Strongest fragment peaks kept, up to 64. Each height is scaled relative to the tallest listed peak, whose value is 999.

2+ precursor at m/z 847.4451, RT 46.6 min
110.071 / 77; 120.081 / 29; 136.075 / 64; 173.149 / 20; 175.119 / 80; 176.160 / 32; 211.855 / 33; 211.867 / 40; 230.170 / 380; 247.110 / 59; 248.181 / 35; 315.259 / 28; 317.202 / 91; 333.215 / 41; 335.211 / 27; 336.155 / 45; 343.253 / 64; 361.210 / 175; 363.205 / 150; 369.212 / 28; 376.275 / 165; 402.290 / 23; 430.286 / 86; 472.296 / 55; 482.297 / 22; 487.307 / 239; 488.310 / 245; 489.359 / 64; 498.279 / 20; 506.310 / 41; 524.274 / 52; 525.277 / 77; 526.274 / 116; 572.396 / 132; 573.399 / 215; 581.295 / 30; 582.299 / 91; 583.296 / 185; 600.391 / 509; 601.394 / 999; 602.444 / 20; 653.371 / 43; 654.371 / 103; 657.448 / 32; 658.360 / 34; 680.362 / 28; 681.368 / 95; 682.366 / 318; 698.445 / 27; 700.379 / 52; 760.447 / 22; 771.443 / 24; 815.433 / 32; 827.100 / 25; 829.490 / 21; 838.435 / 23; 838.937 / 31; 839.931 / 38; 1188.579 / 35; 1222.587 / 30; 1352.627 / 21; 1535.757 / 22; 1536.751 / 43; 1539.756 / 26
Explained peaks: y1+ = 175.119 | y4+ = 506.310 | y10+ = 1222.587 | b1+ = 343.253 | b2+ = 472.296 | b4+ = 658.360 | b5+ = 771.443 | b8+ = 1188.579 | a1+ = 315.259 | p-H2O++ = 838.435 | p-NH3++ = 838.937 | imm. F = 120.081 | tag ion = 230.170
Shortlist:
- (tmt)-LEGELC(cam)QELFAR | 0.90
Calculated monoisotopic mass: 1692.8708 Da
Matched intensity: 14%
Bond coverage: 6 of 11
Protein match: LysR family transcriptional regulator (DQK91_17605, A0A6P1ZCC3)
Protein positions: 41-52
Precursor neutral mass: 1692.876 Da

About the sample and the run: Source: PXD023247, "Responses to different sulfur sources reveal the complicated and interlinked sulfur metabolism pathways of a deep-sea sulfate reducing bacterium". The biological material was derived from Oceanidesulfovibrio marinus. Sample details: run type: fraction series; strain: CS1; material: cells. The digestion used trypsin. These are HCD spectra acquired on Q Exactive Plus.